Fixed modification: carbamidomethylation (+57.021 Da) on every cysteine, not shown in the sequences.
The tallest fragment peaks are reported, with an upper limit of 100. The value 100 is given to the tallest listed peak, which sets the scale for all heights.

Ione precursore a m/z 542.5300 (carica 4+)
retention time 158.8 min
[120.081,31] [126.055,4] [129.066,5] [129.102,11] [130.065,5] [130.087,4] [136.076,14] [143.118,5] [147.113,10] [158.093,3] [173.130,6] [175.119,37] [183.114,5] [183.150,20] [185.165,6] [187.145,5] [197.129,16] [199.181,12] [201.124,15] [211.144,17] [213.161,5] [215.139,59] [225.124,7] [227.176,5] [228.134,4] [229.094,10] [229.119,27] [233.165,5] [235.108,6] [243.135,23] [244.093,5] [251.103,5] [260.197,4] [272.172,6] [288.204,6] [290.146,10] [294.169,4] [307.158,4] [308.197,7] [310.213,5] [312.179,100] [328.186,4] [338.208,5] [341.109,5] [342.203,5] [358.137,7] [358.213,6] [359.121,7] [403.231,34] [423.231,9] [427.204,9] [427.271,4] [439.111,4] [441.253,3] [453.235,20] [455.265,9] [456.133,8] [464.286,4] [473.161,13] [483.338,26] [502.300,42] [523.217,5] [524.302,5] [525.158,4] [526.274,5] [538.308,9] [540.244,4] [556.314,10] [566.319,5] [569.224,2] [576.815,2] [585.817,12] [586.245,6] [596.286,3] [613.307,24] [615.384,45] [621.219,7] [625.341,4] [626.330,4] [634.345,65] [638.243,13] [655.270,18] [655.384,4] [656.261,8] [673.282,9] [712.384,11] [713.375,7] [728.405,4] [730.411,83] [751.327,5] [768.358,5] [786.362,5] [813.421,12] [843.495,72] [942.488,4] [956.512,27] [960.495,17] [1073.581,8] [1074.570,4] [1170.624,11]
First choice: NNEDISIIPPLFTVSVDHR isolated at M+1
Confidence: highly likely, 90%
Mods: none
Elemental formula: C96H152N26O31
Calculated monoisotopic mass: 2165.1117 Da
Backbone bonds with an ion: 17 of 18
Protein: Translocon-associated protein subunit delta (SSR4, P51571)
Location: 121-139
Protein's organism: Homo sapiens
Fragment ions: Imm-F 120.081, y1-NH3 158.093, y1 175.119, b2 229.094, y2-H2O 294.169, y5++ 307.158, int(IPP) 308.197, y2 312.179, b3-NH3 341.109, b3 358.137, int(PLF) 358.213, int(NED) 359.121, y11+++ 423.231, y3 427.204, int(PPLF) 455.265, b4-NH3 456.133, b4 473.161, y4 526.274, int(PPLFT) 556.314, b5-NH3 569.224, y10-H2O++ 576.815, y10++ 585.817, b5 586.245, y5-NH3 596.286, y5 613.307, y11-H2O++ 625.341, y11++ 634.345, b6-H2O 655.270, int(PPLFTV) 655.384, b6-NH3 656.261, b6 673.282, y6 712.384, b7-H2O 768.358, b7 786.362, y7 813.421, y8-H2O 942.488, y8 960.495, y9 1073.581, y10 1170.624

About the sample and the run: Sample organism: Homo sapiens. The sample: run type: fraction series; strain: HEK293; material: cells; dose: 250 µg peptide; fraction: 02. The sample was digested using trypsin. How were the ions fragmented? By HCD.